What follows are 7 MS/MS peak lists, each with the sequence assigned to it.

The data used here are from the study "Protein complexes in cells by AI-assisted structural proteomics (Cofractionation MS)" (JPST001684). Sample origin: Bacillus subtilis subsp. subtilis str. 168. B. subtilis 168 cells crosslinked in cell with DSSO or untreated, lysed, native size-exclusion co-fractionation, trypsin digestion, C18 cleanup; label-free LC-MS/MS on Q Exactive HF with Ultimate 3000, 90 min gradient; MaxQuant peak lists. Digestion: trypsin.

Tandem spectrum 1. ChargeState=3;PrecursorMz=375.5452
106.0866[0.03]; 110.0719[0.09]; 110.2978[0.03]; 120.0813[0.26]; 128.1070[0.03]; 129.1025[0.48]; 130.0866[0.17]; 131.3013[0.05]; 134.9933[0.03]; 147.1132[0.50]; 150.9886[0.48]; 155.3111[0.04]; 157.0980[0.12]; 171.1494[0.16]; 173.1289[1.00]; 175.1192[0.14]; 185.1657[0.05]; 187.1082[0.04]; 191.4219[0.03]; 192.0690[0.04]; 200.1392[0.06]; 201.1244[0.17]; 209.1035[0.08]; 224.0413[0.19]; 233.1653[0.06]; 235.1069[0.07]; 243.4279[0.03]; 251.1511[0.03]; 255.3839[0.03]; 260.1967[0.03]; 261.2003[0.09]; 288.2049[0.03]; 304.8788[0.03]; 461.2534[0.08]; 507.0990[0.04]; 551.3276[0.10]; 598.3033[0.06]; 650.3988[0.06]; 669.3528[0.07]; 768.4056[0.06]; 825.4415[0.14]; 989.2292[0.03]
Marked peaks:
147.11 y(1) +K
461.25 y(4) +AGW
598.30 y(5) +H
669.35 y(6) +A
825.44 y(8) +GV
201.12 b(2) +SL
129.10 y(1)-18
130.09 y(1)-17
173.13 a(2)
157.10 VG internal
209.10 AH internal
110.07 immonium H
Sequence: SLVGVAHAGWK, 99%
Modifications: none
Mass error: -0.1 ppm
Explained intensity: 55%
Bonds covered: 6 of 10
Protein: Purine nucleoside phosphorylase YlmD (ylmD, O31726)
Order not fixed by the main ion series: S1-L2, G4-V5, A8-W10

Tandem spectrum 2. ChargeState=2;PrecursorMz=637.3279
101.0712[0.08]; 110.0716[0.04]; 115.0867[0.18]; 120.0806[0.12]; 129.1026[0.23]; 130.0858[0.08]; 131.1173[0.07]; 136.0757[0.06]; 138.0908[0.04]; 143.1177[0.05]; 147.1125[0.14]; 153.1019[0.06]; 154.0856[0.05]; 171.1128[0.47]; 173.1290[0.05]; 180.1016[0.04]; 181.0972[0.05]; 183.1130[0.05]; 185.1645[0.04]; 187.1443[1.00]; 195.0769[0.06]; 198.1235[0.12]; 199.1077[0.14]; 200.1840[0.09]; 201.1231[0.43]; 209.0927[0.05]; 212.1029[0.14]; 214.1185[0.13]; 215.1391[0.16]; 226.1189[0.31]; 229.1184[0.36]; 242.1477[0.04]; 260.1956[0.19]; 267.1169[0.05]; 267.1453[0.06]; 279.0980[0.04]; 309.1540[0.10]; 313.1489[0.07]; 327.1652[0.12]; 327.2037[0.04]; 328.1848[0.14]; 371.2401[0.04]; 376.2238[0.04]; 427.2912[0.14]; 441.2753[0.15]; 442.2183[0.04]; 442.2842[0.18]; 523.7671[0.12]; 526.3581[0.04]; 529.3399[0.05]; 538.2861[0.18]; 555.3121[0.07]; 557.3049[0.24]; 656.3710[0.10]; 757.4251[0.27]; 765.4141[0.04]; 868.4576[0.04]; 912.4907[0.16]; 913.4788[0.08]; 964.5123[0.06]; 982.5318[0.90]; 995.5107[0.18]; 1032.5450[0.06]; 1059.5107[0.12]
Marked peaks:
147.11 y(1) +K
260.20 y(2) +L
538.29 y(4) +YD
765.41 y(6) +NI
912.49 y(7) +F
1059.51 y(8) +M(ox)
215.14 b(2) +TL
129.10 y(1)-18
130.09 y(1)-17
187.14 a(2)
120.08 immonium F
136.08 immonium Y
Sequence: TLM(ox)FNIYDLK, 99%
Modifications: oxidation on M3
Mass error: -0.9 ppm
Explained intensity: 27%
Bonds covered: 6 of 9
Protein: Glycerol kinase (glpK, P18157)
Order not fixed by the main ion series: T1-L2, N5-I6, Y7-D8

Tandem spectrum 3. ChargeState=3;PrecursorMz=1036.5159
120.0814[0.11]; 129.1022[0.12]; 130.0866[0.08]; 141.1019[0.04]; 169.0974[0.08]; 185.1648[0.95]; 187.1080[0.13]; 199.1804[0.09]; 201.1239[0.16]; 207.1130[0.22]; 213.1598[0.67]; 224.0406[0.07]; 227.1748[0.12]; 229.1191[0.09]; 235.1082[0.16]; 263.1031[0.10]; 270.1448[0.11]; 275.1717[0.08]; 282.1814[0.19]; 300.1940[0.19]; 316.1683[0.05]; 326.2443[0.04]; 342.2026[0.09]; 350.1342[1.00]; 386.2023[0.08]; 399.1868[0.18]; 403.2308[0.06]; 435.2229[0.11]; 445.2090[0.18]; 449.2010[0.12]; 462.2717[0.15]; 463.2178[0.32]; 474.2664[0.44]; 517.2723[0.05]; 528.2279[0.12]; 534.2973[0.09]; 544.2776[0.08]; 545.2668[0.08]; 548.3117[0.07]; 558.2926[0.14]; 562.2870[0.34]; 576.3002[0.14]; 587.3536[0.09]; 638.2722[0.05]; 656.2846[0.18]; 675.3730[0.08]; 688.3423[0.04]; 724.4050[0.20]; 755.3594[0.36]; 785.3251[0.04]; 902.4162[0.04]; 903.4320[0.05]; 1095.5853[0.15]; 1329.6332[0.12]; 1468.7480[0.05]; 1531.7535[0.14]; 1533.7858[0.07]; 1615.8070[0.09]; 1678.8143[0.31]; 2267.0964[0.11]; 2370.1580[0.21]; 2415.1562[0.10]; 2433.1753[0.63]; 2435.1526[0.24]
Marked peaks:
275.17 y(2) +QK
403.23 y(3) +Q
474.27 y(4) +A
587.35 y(5) +I
724.41 y(6) +H
1095.59 y(10)
1531.75 y(14)
1678.81 y(15) +F
2433.18 y(22)
213.16 b(2) +LV
300.19 b(3) +S
562.29 b(5) +FD
675.37 b(6) +I
129.10 y(1)-18
130.09 y(1)-17
386.20 y(3)-17
2415.16 y(22)-18
282.18 b(3)-18
544.28 b(5)-18
185.16 a(2)
141.10 PA-28 internal
169.10 PA internal
187.11 VS internal
201.12 DI-28 internal
207.11 SF-28 internal
229.12 DI internal
235.11 SF internal
263.10 FD internal
270.14 PAT internal
350.13 SFD internal
399.19 PATE internal
449.20 VSFD internal
463.22 SFDI internal
528.23 PATEE internal
656.28 PATEEQ internal
120.08 immonium F
Sequence: LVSFDIPATEEQVFTTSM(ox)ATAQHIAQQK, 90%
Modifications: oxidation on M18
Mass error: -0.7 ppm
Explained intensity: 73%
Bonds covered: 12 of 27
Protein: 5'-nucleotidase YutF (yutF, O32125)
Order not fixed by the main ion series: L1-V2, F4-D5, P7-V13, T15-M18, A19-Q22, Q27-K28

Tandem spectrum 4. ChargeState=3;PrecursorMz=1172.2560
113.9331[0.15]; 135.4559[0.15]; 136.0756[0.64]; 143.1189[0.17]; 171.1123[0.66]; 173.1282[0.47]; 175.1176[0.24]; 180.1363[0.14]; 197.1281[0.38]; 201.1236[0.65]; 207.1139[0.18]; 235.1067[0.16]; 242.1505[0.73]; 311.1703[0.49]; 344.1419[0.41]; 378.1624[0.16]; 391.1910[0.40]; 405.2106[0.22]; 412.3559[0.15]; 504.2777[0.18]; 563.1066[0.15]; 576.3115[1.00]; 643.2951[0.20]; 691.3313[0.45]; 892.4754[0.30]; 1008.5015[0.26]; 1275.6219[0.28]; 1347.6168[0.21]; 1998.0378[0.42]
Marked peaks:
175.12 y(1) +R
391.19 y(3) +SE
576.31 y(5) +GK
691.33 y(6) +D
1275.62 y(11)
1998.04 y(19)
171.11 b(2) +GL
242.15 b(3) +A
405.21 b(4) +Y
504.28 b(5) +V
143.12 a(2)
173.13 TV-28 internal
197.13 VP internal
201.12 TV internal
235.11 AY internal
311.17 PVN internal
344.14 VDE internal
378.16 YVD internal
136.08 immonium Y
Sequence: GLAYVDEVPVNWC[+71.0371]PALGTVLANEEVIDGKSER, 90%
Protein: Leucine--tRNA ligase (leuS, P36430)

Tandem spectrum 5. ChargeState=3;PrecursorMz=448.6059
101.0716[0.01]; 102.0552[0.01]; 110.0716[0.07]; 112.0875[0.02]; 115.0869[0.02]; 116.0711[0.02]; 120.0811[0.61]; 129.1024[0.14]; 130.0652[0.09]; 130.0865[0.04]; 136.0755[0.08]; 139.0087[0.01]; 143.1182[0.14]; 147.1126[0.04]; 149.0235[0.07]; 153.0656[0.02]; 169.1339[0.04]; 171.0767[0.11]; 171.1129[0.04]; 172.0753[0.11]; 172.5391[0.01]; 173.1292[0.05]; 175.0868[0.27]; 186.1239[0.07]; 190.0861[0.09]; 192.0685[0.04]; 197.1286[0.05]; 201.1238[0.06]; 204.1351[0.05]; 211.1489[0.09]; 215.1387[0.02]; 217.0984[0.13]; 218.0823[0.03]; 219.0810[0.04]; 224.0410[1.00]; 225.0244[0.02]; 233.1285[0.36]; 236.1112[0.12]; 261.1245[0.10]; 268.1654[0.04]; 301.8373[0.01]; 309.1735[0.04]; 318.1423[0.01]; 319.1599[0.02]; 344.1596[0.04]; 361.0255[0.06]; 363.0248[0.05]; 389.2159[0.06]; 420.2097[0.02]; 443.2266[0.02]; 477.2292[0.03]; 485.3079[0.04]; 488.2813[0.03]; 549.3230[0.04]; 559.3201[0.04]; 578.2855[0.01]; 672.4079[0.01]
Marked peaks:
147.11 y(1) +K
204.14 y(2) +G
389.22 b(3) +YKP
488.28 b(4) +V
559.32 b(5) +A
672.41 b(6) +L
129.10 y(1)-18
130.09 y(1)-17
186.12 y(2)-18
136.08 immonium Y
Sequence: YKPVALLAVAGGGK, 90%
Modifications: none
Mass error: -1.0 ppm
Explained intensity: 12%
Bonds covered: 6 of 13
Protein: FMN-dependent NADPH-azoreductase (azr, O07529)
Order not fixed by the main ion series: Y1-P3, L7-G12

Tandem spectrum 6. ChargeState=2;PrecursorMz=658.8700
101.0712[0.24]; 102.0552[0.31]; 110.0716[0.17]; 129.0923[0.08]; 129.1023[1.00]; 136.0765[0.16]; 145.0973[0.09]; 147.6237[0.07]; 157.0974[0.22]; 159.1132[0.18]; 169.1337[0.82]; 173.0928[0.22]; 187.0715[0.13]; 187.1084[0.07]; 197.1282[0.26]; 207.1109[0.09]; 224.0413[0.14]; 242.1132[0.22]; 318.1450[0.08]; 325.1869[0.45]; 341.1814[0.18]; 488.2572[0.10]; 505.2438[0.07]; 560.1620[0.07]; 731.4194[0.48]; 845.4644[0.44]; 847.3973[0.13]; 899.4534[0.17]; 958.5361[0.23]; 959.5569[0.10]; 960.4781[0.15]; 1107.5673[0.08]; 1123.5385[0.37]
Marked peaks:
731.42 y(7)
845.46 y(8) +N
958.54 y(9) +I
173.09 b(2) +TA
242.11 b(3)-18
341.18 b(4)-18
145.10 a(2)
325.19 INP internal
Sequence: TASVINPAIAFGR, 90%
Modifications: none
Mass error: +0.5 ppm
Explained intensity: 30%
Bonds covered: 4 of 12
Protein: PTS system fructose-specific EIIABC component (fruA, P71012)
Order not fixed by the main ion series: T1-A2, S3-V4, P7-R13

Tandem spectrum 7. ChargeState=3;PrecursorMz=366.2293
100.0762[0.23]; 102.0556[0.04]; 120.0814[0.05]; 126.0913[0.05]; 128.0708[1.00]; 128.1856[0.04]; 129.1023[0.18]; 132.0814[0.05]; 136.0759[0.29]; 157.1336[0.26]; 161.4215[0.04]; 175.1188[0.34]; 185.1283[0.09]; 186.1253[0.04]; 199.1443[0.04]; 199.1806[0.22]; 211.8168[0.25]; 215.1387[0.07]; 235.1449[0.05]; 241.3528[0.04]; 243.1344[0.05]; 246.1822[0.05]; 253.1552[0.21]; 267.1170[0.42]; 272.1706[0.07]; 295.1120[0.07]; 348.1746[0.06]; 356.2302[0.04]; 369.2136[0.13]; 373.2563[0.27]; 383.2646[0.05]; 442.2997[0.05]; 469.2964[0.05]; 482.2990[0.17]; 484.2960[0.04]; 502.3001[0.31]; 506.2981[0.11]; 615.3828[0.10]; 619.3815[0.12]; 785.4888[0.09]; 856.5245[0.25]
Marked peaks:
175.12 y(1) +R
272.17 y(2) +P
243.13 b(2) +LE
469.30 b(4) +IL
215.14 a(2)
102.06 immonium E
Sequence: LEILKDIPR, 90%
Modifications: none
Mass error: +0.8 ppm
Explained intensity: 10%
Bonds covered: 4 of 8
Protein: Threonine--tRNA ligase 2 (thrZ, P18256)
Order not fixed by the main ion series: L1-E2, K5-I7